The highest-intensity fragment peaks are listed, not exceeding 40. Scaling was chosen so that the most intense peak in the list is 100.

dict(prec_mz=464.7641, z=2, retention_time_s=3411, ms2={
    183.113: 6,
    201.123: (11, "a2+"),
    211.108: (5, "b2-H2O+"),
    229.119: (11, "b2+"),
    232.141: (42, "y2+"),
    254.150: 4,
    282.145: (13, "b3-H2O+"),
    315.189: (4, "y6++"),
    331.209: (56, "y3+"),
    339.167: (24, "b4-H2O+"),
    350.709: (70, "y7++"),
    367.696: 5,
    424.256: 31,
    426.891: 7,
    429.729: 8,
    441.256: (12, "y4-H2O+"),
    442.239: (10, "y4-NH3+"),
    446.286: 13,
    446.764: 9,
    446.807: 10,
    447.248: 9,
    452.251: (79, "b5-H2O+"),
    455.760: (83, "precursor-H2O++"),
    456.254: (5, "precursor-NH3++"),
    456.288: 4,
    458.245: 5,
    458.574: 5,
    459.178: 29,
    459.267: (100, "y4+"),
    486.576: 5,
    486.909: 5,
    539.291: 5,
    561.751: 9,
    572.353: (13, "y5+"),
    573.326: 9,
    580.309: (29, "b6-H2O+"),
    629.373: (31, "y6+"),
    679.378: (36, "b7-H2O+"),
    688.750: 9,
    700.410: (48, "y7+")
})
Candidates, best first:
1) EVAGLQVGR: firm, 99%
Mods: none | Theoretical neutral mass: 927.5138 Da | Precursor mass error: -0.1 ppm | Intensity explained: 78% | Cleavages seen: 6 of 8 | Observed mass: 927.514 Da | Order taken from the database: E1-V2, G8-R9

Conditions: The origin of the sample is Homo sapiens. Recorded for this sample: material: peripheral blood mononuclear cells; clinical group: acute myeloid leukemia; extract: HLA-bound peptides (immunoprecipitation). No protease digestion was performed before the peptides were measured. These are CID spectra.